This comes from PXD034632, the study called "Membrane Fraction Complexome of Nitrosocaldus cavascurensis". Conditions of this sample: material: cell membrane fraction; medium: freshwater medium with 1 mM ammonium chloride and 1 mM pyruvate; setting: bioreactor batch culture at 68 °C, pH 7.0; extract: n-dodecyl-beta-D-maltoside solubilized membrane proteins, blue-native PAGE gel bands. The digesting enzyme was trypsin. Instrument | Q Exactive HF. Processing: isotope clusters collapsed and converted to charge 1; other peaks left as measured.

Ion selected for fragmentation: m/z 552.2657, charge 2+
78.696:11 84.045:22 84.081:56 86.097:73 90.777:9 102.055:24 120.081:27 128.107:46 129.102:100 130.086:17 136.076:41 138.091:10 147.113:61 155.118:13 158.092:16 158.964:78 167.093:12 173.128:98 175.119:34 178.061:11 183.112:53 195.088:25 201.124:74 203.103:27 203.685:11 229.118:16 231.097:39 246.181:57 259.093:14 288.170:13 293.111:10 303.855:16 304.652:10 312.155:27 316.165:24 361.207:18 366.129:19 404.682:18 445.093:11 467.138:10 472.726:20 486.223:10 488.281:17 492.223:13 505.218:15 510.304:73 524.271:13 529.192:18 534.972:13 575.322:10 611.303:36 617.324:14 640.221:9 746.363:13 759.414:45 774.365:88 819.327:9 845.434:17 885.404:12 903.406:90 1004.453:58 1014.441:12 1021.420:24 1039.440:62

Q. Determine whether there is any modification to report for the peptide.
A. Nope.

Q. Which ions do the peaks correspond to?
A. 147.113 y1 | 246.181 y2 | 361.207 y3 | 524.271 y4 | 611.303 y5 | 774.365 y6 | 903.406 y7 | 1004.453 y8 | 201.124 b2 | 129.102 y1-18 | 130.086 y1-17 | 885.404 y7-18 | 183.112 b2-18 | 312.155 b3-18 | 173.128 a2 | 366.129 int SYD | 529.192 int YSYD | 84.045 Imm-E-18 | 84.081 Imm-K-17 | 102.055 Imm-E | 136.076 Imm-Y

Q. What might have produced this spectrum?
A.
1. VTEYSYDVK	0.99

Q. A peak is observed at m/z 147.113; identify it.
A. The ion y1 gives the peak at m/z 147.113; it corresponds to the last residue (K), charge 1+.

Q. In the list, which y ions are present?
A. y1, y2, y3, y4, y5, y6, y7 and y8.